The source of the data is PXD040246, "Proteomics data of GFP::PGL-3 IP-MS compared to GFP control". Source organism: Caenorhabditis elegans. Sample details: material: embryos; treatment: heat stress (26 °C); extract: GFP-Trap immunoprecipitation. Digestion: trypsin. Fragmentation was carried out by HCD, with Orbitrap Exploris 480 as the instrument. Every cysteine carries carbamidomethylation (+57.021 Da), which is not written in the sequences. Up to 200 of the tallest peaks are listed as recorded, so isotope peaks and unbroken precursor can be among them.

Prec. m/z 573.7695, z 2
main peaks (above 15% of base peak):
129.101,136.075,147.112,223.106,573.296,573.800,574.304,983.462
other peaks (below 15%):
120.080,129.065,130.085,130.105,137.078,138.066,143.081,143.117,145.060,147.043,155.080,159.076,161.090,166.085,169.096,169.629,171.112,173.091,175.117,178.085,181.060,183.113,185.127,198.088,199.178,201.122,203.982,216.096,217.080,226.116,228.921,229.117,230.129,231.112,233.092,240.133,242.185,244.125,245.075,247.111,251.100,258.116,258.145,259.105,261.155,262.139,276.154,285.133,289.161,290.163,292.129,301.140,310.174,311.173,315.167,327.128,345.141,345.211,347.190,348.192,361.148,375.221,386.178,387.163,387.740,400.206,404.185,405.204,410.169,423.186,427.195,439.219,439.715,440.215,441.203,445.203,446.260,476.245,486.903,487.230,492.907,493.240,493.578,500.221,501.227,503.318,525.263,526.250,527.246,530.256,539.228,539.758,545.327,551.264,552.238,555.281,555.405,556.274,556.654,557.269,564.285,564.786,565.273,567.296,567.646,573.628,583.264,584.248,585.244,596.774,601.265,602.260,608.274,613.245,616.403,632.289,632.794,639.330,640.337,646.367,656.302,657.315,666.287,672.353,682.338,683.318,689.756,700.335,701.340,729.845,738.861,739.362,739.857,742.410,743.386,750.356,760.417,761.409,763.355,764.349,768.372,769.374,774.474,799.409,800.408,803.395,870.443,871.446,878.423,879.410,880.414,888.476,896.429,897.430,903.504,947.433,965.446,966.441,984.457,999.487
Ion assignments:
147.11,y1
310.17,y2
439.22,y3
526.25,y4
639.33,y5
768.37,y6
896.43,y7
983.46,y8
251.10,b2
129.10,y1-H2O
130.09,y1-NH3
750.36,y6-H2O
878.42,y7-H2O
879.41,y7-NH3
439.72,y7-H2O 2+
965.45,y8-H2O
233.09,b2-H2O
361.15,b3-H2O
223.11,a2
183.11,int(LS-H2O)
198.09,int(SQ-H2O)
201.12,int(LS)
216.10,int(SQ)
217.08,int(SE)
327.13,int(SQE-H2O)
345.14,int(SQE)
136.08,imm Y
130.11,y1-H2O M+1
137.08,imm Y M+1
440.22,y7-H2O 2+ M+1
640.34,y5 M+1
769.37,y6 M+1
880.41,y7-NH3 M+1
897.43,y7 M+1
966.44,y8-H2O M+1
984.46,y8 M+1
Peptide candidates: {"YSQELSEYK": "high"}
Modifications: none
Molecular formula: C51H75N11O19
Calculated monoisotopic mass: 1145.5241 Da
Precursor mass error: +0.3 ppm
Intensity explained: 38%
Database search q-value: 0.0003
Source protein: Endocytosis protein RME-8 (rme-8, G5ED36)
Neutral mass: 1145.524 Da
Order not shown by the fragments: none